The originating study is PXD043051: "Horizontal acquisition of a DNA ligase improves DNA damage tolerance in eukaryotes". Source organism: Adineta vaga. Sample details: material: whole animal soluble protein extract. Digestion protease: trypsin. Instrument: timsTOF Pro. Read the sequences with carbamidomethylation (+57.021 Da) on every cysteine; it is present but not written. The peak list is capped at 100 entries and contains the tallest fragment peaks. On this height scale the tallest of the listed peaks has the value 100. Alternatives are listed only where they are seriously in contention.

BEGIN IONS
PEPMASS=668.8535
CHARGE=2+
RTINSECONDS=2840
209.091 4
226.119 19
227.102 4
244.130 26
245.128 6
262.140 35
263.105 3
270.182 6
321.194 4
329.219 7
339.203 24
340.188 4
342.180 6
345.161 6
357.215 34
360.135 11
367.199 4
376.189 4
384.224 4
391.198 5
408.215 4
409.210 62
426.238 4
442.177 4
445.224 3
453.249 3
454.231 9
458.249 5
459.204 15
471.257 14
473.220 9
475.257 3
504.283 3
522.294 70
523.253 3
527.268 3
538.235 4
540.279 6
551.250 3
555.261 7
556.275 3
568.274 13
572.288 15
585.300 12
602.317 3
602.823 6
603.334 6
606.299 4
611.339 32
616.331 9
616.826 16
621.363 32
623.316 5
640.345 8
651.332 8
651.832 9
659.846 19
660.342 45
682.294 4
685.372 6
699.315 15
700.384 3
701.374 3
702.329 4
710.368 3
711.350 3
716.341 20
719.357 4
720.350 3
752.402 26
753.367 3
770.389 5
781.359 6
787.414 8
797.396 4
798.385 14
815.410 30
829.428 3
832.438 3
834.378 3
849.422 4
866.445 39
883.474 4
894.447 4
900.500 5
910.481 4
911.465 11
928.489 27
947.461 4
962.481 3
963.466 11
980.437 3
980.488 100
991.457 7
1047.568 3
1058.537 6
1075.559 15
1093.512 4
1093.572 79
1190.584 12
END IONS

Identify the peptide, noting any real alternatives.
* DKLNNMVLFDK (confidence 0.99)

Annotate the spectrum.
mz,ion
262.140,y2
409.210,y3
522.294,y4
621.363,y5
752.402,y6
866.445,y7
980.488,y8
1093.572,y9
611.339,y10^2+
244.130,b2
357.215,b3
471.257,b4
585.300,b5
716.341,b6
815.410,b7
928.489,b8
1075.559,b9
1190.584,b10
391.198,y3-H2O
504.283,y4-H2O
849.422,y7-NH3
962.481,y8-H2O
963.466,y8-NH3
602.823,y10-NH3^2+
226.119,b2-H2O
227.102,b2-NH3
339.203,b3-H2O
340.188,b3-NH3
453.249,b4-H2O
454.231,b4-NH3
568.274,b5-NH3
699.315,b6-NH3
797.396,b7-H2O
798.385,b7-NH3
910.481,b8-H2O
911.465,b8-NH3
1058.537,b9-NH3
329.219,a3
787.414,a7
900.500,a8
1047.568,a9
659.846,p-H2O^2+
660.342,p-NH3^2+
263.105,int FD
342.180,int LNN
345.161,int NMV
360.135,int NNM
376.189,int LFD
459.204,int NNMV
473.220,int LNNM
475.257,int VLFD

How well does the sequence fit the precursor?
Compared with the calculated m/z (668.8501), the error amounts to +5.1 ppm.